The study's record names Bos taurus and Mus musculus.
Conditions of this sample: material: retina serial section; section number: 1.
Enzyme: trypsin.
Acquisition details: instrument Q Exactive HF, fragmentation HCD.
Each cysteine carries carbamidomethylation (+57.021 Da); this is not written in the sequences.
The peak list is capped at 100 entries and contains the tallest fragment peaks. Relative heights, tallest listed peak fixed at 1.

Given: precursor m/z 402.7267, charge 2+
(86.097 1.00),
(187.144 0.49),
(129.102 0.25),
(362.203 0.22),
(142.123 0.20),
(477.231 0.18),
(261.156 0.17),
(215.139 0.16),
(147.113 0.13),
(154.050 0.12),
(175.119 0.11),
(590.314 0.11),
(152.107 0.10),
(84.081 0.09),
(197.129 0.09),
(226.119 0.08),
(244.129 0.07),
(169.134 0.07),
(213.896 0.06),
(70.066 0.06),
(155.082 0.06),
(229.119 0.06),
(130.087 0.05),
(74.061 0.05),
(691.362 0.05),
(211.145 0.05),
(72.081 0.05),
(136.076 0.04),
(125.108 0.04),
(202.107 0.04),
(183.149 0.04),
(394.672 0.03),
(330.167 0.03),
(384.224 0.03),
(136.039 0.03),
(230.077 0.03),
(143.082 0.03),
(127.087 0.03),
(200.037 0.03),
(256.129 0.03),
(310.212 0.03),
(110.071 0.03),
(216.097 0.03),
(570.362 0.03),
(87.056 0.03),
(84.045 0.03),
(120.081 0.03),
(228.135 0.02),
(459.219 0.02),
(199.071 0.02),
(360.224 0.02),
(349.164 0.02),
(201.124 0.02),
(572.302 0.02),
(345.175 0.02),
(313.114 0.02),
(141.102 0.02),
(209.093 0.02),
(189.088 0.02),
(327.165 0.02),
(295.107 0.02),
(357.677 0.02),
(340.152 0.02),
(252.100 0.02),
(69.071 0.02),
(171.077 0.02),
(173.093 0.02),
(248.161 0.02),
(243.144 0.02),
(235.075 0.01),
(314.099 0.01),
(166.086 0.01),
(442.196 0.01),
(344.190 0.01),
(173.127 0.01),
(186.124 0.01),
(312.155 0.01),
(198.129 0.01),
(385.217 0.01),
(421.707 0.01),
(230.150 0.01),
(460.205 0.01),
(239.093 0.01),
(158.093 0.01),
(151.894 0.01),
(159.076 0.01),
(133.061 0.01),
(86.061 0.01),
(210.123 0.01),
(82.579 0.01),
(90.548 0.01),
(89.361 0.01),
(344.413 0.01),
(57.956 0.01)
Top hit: LTIDTNK
Assignment confidence: 99%
Calculated mass: 803.4389 Da; Precursor mass error: -0.0 ppm; Intensity explained: 62%; Bonds covered: 6 of 6; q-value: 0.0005; Observed mass: 803.439 Da; Order taken from the database: none
Fragment matches: immonium T 74.06; immonium K-NH3 84.08; immonium L/I 86.10; immonium N 87.06; y1-H2O 129.10; y1-NH3 130.09; y1 147.11; a2 187.14; b2-H2O 197.13; ID-CO internal 201.12; b2 215.14; TN internal 216.10; ID internal 229.12; y2-H2O 243.14; y2-NH3 244.13; y2 261.16; b3-H2O 310.21; TID-H2O internal 312.16; TID internal 330.17; y3-H2O 344.19; y3-NH3 345.18; y3 362.20; y4-H2O 459.22; y4-NH3 460.21; y4 477.23; y5-H2O 572.30; y5 590.31; y6 691.36